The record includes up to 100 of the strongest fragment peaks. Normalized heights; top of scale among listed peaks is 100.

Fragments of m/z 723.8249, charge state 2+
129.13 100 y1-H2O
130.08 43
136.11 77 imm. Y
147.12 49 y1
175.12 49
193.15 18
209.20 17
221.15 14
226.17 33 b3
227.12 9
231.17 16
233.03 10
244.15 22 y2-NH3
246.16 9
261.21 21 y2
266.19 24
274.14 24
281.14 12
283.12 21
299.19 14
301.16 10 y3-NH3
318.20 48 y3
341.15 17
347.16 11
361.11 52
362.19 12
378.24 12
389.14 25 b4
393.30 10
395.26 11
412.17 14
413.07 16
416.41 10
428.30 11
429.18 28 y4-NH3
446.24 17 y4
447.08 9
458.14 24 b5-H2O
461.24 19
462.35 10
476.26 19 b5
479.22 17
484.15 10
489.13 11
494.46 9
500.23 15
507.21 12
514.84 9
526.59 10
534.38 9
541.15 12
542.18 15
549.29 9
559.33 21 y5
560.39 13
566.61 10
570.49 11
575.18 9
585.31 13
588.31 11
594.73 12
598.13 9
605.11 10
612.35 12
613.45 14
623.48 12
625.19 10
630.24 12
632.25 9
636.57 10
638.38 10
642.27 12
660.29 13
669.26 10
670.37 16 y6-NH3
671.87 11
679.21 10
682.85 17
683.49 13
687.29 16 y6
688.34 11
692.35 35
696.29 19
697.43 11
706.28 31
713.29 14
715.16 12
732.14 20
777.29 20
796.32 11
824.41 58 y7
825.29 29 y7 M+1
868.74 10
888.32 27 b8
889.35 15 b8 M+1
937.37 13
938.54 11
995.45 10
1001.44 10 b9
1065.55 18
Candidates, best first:
- (pyro)-QGGYSM(ox)HQLQGNK	99%
Modifications: cyclisation to pyroglutamate on the N-terminus and oxidation on M6 | Monoisotopic mass: 1445.6358 Da | Error: -0.4 ppm | Protein: Arf-GAP with SH3 domain, ANK repeat and PH domain-containing protein 1 (Asap1, Q9QWY8) | Protein positions: 324-336 | Taxon: Mus musculus

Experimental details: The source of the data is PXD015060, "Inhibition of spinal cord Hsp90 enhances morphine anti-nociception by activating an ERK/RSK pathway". Sample source (organism): Mus musculus. Sample details: material: spinal cord lysate; extract: SDS-PAGE gel slice, in-gel trypsin digest. Instrument of acquisition: Orbitrap Fusion Lumos. MS2 resolution: low (0.5 m/z tolerance).